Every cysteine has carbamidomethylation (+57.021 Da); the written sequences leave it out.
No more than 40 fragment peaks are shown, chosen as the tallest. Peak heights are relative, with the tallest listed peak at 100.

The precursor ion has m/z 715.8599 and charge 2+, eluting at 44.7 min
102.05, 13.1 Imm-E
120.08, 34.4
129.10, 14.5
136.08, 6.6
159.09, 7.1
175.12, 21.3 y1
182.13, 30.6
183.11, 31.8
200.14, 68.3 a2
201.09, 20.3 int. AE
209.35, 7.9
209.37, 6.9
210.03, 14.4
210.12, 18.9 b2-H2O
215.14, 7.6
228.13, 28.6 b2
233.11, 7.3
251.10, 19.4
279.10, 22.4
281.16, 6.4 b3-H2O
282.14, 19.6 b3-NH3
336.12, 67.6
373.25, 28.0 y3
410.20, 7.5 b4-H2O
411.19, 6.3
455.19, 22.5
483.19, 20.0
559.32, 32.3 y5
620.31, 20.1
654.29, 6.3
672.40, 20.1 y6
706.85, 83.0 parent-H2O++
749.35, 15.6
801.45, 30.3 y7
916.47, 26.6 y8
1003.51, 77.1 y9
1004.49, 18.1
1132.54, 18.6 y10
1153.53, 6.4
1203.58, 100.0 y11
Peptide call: QVAESDEIADVVR (prob. 99%)
Mods: none
Formula: C59H99N17O24
Calculated monoisotopic mass: 1429.7049 Da
Precursor mass error: +0.3 ppm
Matched intensity: 61%
Cleavages seen: 9 of 12
From protein: ATP-grasp superfamily enzyme (RAM_40320, A0A9R0P576)
Protein positions: 242-254
Species: Amycolatopsis mediterranei
Precursor neutral mass: 1429.705 Da

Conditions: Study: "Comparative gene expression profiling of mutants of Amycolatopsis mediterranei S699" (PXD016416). Sample source (organism): Amycolatopsis mediterranei S699. Conditions of this sample: material: cells. Protein digestion was performed with trypsin. Instrument = Q Exactive.